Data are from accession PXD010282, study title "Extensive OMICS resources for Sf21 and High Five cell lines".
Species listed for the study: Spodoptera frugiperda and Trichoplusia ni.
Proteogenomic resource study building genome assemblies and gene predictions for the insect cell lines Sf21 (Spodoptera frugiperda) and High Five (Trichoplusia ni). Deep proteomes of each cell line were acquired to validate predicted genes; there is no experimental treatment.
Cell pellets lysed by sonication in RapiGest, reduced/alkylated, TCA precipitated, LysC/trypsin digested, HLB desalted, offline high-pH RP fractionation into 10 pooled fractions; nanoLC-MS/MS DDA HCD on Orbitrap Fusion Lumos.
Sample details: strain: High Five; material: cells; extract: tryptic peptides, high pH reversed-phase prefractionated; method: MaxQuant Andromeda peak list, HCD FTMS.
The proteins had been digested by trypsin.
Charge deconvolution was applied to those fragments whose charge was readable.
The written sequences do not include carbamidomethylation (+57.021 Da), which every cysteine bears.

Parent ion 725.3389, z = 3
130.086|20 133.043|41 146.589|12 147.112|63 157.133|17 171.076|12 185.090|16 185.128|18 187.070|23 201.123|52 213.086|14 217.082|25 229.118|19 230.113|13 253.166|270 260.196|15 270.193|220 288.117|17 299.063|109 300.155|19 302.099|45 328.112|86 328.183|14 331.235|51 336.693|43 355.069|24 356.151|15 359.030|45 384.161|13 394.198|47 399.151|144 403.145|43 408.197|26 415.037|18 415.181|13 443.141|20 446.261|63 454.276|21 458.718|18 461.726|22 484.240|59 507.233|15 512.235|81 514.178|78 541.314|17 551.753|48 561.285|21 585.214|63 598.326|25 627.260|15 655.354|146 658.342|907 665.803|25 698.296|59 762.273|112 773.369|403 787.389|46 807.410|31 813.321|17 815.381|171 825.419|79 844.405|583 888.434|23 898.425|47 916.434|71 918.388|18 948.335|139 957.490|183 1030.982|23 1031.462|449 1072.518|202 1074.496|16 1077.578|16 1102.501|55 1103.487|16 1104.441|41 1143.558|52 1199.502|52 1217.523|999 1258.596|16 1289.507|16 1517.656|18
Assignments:
1217.523: b12
658.342: y6
844.405: y8
1031.462: b10
773.369: y7
253.166: b2-NH3
270.193: b2
1072.518: y10
957.490: y9
815.381: b8
655.354: b7
399.151: ADPD internal
328.112: DPD internal
512.235: PDDAI internal
916.434: b9
446.261: y4
147.112: y1
1102.501: b11
201.123: DL-CO internal
1143.558: y11
1199.502: b12-H2O
331.235: y3
551.753: b11++
898.425: b9-H2O
787.389: a8
302.099: DAD internal
403.145: TDAD internal
133.043: immonium C(cam)
408.197: b8++
598.326: b6
217.082: TD internal
665.803: b13++
1030.982: y20++
888.434: a9
187.070: DA internal
454.276: b4
561.285: y5
130.086: y1-NH3
443.141: DPDD internal
229.118: DL internal
300.155: ADL internal
185.128: LA internal
458.718: b9++
157.133: LA-CO internal
288.117: TDA internal
541.314: b5
1258.596: y12
1074.496: a11
260.196: y2
507.233: b10-H2O++
328.183: b7++
213.086: DP internal
415.181: DADL internal
Peptide matches:
1) IRPSSGGCTDADLADPDDAIK (0.99)
Mass error: -0.4 ppm; Intensity explained: 84%; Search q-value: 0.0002; Protein: WD repeat-containing protein 74-like (LOC113507915, A0A7E5X0H2); Position in protein: 381-401; Species: Trichoplusia ni; Stretches of unproven order: P3-S4